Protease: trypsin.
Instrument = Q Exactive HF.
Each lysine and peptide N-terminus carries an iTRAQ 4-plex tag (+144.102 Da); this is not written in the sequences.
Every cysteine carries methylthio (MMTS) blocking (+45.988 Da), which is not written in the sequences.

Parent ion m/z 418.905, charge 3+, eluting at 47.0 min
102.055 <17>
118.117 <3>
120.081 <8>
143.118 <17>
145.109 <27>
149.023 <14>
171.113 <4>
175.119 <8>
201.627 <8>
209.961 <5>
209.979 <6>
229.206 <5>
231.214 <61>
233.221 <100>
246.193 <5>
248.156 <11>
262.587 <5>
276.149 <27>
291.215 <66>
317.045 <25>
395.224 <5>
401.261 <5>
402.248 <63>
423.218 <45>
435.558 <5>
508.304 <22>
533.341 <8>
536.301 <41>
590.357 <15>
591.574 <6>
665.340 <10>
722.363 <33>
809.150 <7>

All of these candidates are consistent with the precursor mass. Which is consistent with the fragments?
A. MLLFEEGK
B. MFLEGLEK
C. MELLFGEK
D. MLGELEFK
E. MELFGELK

B fits best.

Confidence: very high, 99%
What each peak is: imm. E 102.06 | imm. F 120.08 | int GL-28 143.12 | intact tag 145.11 | int GL 171.11 | y2-18^2 201.63 | a1 248.16 | b1 276.15 | y1 291.22 | a2 395.22 | y2-18 402.25 | b2 423.22 | a3 508.30 | y3 533.34 | b3 536.30 | y4 590.36 | b4 665.34 | b5 722.36